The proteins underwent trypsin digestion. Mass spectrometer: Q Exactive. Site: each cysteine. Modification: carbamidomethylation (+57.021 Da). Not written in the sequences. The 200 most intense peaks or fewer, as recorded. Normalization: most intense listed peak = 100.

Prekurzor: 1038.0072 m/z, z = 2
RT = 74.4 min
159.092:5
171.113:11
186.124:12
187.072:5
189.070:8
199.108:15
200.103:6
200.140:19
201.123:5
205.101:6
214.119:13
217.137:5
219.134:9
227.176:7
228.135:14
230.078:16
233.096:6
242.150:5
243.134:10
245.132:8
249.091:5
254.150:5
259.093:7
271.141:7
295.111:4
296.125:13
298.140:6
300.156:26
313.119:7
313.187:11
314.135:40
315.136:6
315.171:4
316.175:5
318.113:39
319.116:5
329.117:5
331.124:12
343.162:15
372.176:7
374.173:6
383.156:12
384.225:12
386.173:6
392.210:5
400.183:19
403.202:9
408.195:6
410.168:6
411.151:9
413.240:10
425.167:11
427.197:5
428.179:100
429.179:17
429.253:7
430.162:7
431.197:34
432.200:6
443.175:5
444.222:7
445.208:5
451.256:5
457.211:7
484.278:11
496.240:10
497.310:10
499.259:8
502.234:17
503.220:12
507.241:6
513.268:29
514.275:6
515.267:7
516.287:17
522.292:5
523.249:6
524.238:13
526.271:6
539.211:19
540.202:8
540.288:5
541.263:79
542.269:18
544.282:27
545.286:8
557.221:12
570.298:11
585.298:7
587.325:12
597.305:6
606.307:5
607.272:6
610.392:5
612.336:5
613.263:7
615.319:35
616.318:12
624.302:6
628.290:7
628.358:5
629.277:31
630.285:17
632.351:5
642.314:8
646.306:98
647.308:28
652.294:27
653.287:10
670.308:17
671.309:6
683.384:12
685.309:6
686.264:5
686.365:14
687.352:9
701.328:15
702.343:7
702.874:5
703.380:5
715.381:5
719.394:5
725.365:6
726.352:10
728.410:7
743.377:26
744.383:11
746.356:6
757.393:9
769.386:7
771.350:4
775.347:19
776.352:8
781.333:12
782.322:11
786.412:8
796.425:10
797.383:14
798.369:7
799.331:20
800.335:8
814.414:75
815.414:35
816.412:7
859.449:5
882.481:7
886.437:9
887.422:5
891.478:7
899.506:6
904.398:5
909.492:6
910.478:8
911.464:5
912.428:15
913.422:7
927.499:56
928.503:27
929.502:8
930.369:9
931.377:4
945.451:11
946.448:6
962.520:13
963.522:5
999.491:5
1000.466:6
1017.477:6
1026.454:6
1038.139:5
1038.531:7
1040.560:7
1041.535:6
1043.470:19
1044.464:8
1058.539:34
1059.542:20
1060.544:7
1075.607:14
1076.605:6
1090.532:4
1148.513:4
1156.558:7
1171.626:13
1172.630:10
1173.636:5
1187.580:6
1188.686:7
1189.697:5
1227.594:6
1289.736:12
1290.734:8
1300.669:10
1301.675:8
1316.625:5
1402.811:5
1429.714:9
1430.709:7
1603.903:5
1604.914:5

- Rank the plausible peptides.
  MGELLAQAIMLEEPTDNIS - confident

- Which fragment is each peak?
  y2 219.134
y6 646.306
y7 775.347
y8 904.398
y9 1017.477
y10 1148.513
b2 189.070
b3 318.113
b4 431.197
b5 544.282
b6 615.319
b7 743.377
b8 814.414
b9 927.499
b10 1058.539
b11 1171.626
b12 1300.669
b13 1429.714
y2-H2O 201.123
y3-H2O 315.171
y6-H2O 628.290
y6-NH3 629.277
b5-H2O 526.271
b6-H2O 597.305
b7-H2O 725.365
b7-NH3 726.352
b8-NH3 797.383
b9-H2O 909.492
b9-NH3 910.478
a4 403.202
a5 516.287
a6 587.325
a7 715.381
a8 786.412
a9 899.506
internal-AQA 271.141
internal-PTD-H2O 296.125
internal-GEL 300.156
internal-TDN-H2O 313.119
internal-LAQ 313.187
internal-PTD 314.135
internal-AIM 316.175
internal-TDN 331.124
internal-DNI 343.162
internal-LEE 372.176
internal-MLE 374.173
internal-LAQA 384.225
internal-GELL 413.240
internal-PTDN 428.179
internal-AIML 429.253
internal-EPTD 443.175
internal-QAIM 444.222
internal-MLEE 503.220
internal-PTDNI 541.263
internal-PTD isotope 315.136
b3 isotope 319.116
internal-PTDN isotope 429.179
b4 isotope 432.200
internal-PTDNI isotope 542.269
b5 isotope 545.286
b6 isotope 616.318
y6-NH3 isotope 630.285
y6 isotope 647.308
b7 isotope 744.383
y7 isotope 776.352
b8 isotope 815.414
b8 2nd isotope 816.412
b9 isotope 928.503
b9 2nd isotope 929.502
b10 isotope 1059.542
b10 2nd isotope 1060.544
b11 isotope 1172.630
b11 2nd isotope 1173.636
b12 isotope 1301.675
b13 isotope 1430.709